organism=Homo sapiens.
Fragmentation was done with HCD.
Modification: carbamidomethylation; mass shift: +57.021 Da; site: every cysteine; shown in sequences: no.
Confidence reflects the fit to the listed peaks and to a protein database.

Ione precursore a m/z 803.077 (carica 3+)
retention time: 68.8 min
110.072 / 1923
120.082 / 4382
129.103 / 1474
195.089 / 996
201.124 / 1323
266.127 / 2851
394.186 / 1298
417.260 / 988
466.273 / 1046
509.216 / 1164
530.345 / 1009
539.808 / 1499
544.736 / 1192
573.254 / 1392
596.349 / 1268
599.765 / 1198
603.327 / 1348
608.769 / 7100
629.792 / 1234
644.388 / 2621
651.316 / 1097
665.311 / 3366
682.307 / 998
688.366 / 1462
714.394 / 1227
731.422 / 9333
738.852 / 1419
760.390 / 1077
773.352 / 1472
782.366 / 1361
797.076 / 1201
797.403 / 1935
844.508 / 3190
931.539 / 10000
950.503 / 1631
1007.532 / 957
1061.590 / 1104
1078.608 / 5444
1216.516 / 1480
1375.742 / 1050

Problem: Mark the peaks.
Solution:
417.260	y3 +NRK
530.345	y4 +I
644.388	y5 +N
731.422	y6 +S
844.508	y7 +I
931.539	y8 +S
466.273	y8^2+
1078.608	y9 +F
539.808	y9^2+
596.349	y10^2+ +L
1007.532	y17^2+
760.390	y19^3+ +HQ
266.127	b3 +AGH
394.186	b4 +Q
509.216	b5 +D
608.769	b11^2+
665.311	b12^2+ +L
738.852	b13^2+ +F
782.366	b14^2+ +S
129.103	y1-H2O
714.394	y6-NH3
1061.590	y9-NH3
599.765	b11-H2O^2+
773.352	b14-H2O^2+
797.076	p-H2O^3+
797.403	p-NH3^3+
195.089	internal-GH
201.124	internal-SI
110.072	immonium H
120.082	immonium F

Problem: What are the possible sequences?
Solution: AGHQDKDTTFDLFSISNINRK, very strong